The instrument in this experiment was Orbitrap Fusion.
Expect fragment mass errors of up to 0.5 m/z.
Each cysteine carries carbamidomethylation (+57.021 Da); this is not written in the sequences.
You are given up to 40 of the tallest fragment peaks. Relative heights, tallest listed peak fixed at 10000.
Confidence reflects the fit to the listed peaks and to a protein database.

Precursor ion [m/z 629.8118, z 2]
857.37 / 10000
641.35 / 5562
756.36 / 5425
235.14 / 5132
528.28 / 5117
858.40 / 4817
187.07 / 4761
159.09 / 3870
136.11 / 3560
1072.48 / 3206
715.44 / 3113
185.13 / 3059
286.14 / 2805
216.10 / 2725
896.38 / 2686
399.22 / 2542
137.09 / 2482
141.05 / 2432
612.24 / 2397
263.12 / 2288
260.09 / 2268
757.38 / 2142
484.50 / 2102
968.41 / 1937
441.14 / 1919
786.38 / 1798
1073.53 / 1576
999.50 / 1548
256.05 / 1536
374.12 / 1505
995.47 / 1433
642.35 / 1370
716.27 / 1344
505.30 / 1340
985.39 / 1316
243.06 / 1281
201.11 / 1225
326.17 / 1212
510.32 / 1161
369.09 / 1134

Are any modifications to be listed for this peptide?
Yes. The peptide carries the following: a heavy SILAC label on R11.

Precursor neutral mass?
Taking the proton mass 1.00728 off the m/z and then multiplying by 2 gives 1257.609 Da.

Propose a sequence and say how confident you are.
1. GESQTDIEITR[Label:13C(6)15N(4)]: confident

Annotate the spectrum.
{"185.13": "y1+", "286.14": "y2+", "399.22": "y3+", "528.28": "y4+", "641.35": "y5+", "756.36": "y6+", "857.37": "y7+", "985.39": "y8+", "1072.48": "y9+", "187.07": "b2+", "510.32": "y4-H2O+", "968.41": "y8-NH3+", "256.05": "b3-H2O+", "159.09": "a2+", "374.12": "a4+", "642.35": "y5+ isotope", "757.38": "y6+ isotope", "858.40": "y7+ isotope", "1073.53": "y9+ isotope"}

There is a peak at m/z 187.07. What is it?
You are looking at b2+ at m/z 187.07, which corresponds to the first 2 residues (GE), charge 1+.